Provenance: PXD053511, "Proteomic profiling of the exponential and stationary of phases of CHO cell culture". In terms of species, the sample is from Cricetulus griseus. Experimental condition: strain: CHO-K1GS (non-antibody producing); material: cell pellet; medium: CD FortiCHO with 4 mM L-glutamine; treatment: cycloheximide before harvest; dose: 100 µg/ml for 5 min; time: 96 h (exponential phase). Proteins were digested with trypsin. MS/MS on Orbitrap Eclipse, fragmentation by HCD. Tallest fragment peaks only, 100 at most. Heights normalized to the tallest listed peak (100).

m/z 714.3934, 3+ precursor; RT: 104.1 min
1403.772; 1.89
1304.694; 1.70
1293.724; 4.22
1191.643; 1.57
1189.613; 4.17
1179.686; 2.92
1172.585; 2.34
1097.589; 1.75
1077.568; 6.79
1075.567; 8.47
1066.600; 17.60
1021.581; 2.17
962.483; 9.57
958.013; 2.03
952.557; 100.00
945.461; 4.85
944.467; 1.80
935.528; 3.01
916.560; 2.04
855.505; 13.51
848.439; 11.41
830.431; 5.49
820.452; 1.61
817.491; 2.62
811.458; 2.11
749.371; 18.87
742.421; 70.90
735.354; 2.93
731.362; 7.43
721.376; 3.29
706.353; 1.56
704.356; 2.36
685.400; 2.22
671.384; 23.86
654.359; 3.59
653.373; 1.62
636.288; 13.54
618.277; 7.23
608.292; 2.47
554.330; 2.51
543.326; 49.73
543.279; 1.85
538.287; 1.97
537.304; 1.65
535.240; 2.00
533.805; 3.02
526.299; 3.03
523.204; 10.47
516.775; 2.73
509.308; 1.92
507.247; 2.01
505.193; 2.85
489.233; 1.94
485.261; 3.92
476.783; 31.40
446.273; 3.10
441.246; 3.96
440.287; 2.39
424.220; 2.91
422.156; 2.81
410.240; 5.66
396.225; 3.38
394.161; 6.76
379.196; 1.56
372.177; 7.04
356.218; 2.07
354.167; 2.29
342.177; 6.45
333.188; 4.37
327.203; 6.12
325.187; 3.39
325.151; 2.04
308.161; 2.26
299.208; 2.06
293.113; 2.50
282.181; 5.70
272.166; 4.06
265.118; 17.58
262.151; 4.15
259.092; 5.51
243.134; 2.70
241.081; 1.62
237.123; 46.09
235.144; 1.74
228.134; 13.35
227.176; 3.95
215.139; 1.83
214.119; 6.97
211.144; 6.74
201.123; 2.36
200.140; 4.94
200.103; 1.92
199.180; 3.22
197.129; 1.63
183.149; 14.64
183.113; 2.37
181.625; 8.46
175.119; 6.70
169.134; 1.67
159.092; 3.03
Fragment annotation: y1 175.119 | y2 262.151 | y3 333.188 | y4 446.273 | y5 543.326 | y5 2+ 272.166 | y6 671.384 | y7 742.421 | y8 855.505 | y9 952.557 | y9 2+ 476.783 | y10 1066.600 | y10 2+ 533.805 | y11 1179.686 | y12 1293.724 | b2 265.118 | b3 394.161 | b4 523.204 | b5 636.288 | b6 749.371 | b7 848.439 | b8 962.483 | b9 1075.567 | b10 1189.613 | y5-NH3 526.299 | y6-H2O 653.373 | y6-NH3 654.359 | y9-NH3 935.528 | b4-H2O 505.193 | b5-H2O 618.277 | b6-H2O 731.362 | b7-H2O 830.431 | b8-H2O 944.467 | b8-NH3 945.461 | b10-NH3 1172.585 | a2 237.123 | a5 608.292 | a6 721.376 | int. PI-CO 183.149 | int. LL-CO 199.180 | int. AQ 200.103 | int. NL-CO 200.140 | int. PI 211.144 | int. VN 214.119 | int. EL-CO 215.139 | int. LL 227.176 | int. NL 228.134 | int. EE-H2O 241.081 | int. EL 243.134 | int. EE 259.092 | int. PIA 282.181 | int. YE 293.113 | int. LNP 325.187 | int. LVN 327.203 | int. NLN 342.177 | int. EEL-H2O 354.167 | int. ELL 356.218 | int. EEL 372.177 | int. NPIA 396.225 | int. PIAQ 410.240 | int. YEE 422.156 | int. LLVN 440.287 | int. VNLN 441.246 | int. EELL 485.261 | int. YEEL 535.240
First choice: TYEELLVNLNPIAQPLASR
Confidence in the match: confident
Modifications: none | Formula: C96H157N25O30 | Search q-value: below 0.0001 | Species: Cricetulus griseus | Precursor neutral mass: 2140.158 Da | Residues the ladder does not order: T1-Y2